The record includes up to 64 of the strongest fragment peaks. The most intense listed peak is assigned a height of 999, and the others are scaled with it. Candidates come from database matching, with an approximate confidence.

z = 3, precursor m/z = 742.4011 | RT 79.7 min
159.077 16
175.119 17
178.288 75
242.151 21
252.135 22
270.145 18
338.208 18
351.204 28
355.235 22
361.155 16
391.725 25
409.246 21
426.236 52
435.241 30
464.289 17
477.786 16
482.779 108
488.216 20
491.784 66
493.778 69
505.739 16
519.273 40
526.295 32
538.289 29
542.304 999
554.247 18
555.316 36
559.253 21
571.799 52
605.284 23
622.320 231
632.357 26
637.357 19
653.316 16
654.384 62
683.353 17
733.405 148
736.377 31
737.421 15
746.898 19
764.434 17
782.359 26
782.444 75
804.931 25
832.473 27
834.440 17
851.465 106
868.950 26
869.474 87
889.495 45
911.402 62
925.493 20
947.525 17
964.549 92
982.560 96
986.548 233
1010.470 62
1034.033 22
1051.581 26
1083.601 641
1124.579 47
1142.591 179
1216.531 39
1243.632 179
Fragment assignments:
y1 +R: 175.119
y4 +MNV: 519.273
y5 +I: 632.357
y6 +T: 733.405
y7 +V: 832.473
y8 +G: 889.495
y9 +P: 986.548
y9²⁺: 493.778
y10 +P: 1083.601
y10²⁺: 542.304
y11 +C(+57.02): 1243.632
y11²⁺: 622.320
b2 +QL: 242.151
b3 +L: 355.235
b5 +AE: 555.316
b6 +V: 654.384
b7 +Q: 782.444
b8 +S: 869.474
b9 +I: 982.560
b10 +C(+57.02): 1142.591
b3-NH3: 338.208
b4-NH3: 409.246
b5-NH3: 538.289
b6-NH3: 637.357
b7-H2O: 764.434
b8-H2O: 851.465
b9-H2O: 964.549
b10-H2O: 1124.579
internal PPG: 252.135
internal PPGV: 351.204
internal SIC(+57.02): 361.155
Plausible peptides:
#1 QLLAEVQSIC(+57.02)PPGVTIMNVR - near certain
Mods: carbamidomethylation on C10
Calculated monoisotopic mass: 2224.1708 Da
Precursor error: +4.8 ppm
Species: Escherichia coli
Neutral mass: 2224.181 Da
Residues the ladder does not order: Q1-L2, A4-E5, M17-V19

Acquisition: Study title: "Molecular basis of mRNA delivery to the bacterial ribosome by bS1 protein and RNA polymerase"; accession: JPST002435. Sample: Escherichia coli. Conditions of this sample: fraction: peptide SEC fraction 8. The peptides result from digestion with trypsin. Data were collected with HCD fragmentation on Orbitrap Fusion Lumos.